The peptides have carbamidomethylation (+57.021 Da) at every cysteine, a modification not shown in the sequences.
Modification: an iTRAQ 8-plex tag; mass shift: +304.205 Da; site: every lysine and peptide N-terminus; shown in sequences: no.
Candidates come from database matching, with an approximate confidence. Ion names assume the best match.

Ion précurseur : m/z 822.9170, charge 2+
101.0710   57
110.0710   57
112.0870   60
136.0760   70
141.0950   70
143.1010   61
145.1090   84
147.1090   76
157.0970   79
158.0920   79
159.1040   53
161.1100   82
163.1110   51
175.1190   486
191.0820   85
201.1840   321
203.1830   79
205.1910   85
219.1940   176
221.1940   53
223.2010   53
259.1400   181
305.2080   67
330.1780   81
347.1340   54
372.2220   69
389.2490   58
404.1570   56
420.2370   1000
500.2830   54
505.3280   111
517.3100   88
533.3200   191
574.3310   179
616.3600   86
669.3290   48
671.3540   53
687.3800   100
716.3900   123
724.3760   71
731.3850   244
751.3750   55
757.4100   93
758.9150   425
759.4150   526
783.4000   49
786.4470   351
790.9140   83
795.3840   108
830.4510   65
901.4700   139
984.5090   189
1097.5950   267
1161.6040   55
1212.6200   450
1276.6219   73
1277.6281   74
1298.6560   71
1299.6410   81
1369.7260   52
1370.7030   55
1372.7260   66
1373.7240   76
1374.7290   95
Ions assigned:
b1	420.2370
y1	175.1190
y7-CH4SO	786.4470
b4-CH4SO	731.3850
b2	533.3200
y2-NH3	259.1400
y8-CH4SO	901.4700
a2	505.3280
b4	795.3840
y6-CH4SO	687.3800
y4	517.3100
b3-CH4SO	616.3600
parent-CH4SO 2+	790.9140
y1-NH3	158.0920
y3-NH3	372.2220
b5-CH4SO	830.4510
R-NH3 immonium	112.0870
y3	389.2490
Q immonium	101.0710
y6	751.3750
y4-NH3	500.2830
Best candidate: DLM[Oxidation]DVSM[Oxidation]QLTR (99%)
PTMs: oxidation on M3 and oxidation on M7
Formula: C60[13C]7H117N18[15N]O24S2
Theoretical neutral mass: 1643.8165 Da
Intensity explained: 42%
Bond coverage: 7 of 10
Protein match: ATP-dependent protease ATPase subunit HslU (PHATR_41790, B5Y4Z9)
Organism: Phaeodactylum tricornutum
Precursor neutral mass: 1643.819 Da
Residues the ladder does not order: M3-D4, S6-M7, L9-T10

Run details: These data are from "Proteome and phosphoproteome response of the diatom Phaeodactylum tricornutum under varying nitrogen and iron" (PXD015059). The sample comes from Phaeodactylum tricornutum. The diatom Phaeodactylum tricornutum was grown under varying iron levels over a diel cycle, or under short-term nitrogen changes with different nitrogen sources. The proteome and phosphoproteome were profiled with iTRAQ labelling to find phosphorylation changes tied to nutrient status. The proteins underwent trypsin digestion. The spectra were recorded on LTQ Orbitrap Velos.